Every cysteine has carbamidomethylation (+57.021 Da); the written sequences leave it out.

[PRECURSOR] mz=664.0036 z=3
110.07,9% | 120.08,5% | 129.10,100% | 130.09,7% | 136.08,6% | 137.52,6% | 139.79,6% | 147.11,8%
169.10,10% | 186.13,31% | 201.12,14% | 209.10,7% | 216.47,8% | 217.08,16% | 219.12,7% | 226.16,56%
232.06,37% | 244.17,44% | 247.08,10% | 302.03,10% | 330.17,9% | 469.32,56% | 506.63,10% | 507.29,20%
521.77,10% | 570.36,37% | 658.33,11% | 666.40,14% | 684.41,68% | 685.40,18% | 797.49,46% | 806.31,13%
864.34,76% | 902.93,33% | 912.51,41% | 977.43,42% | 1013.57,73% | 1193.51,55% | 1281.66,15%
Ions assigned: 147.11: y1, 244.17: y2, 469.32: y4, 570.36: y5, 684.41: y6, 797.49: y7, 912.51: y8, 1013.57: y9, 507.29: y9(2+), 902.93: y16(2+), 186.13: b2, 864.34: b8, 977.43: b9, 1193.51: b11, 129.10: y1-H2O, 130.09: y1-NH3, 226.16: y2-H2O, 666.40: y6-H2O, 169.10: b2-NH3, 658.33: precursor-NH3(3+), 217.08: SE internal, 247.08: MD internal, 330.17: DIT internal
Candidates, best first:
1. GKSESQ(deam)MDITDINTPKPK (confidence 99%)
Modifications: deamidation on Q6
Calculated monoisotopic mass: 1988.9725 Da
Intensity explained: 83%
Bonds covered: 10 of 17
Protein: Neprilysin (MME, P08473)
Residues: 2-19
Taxon: Homo sapiens
Neutral mass: 1988.989 Da

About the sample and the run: Organism of origin: Homo sapiens. Protein digestion was performed with trypsin. The method of fragmentation was HCD.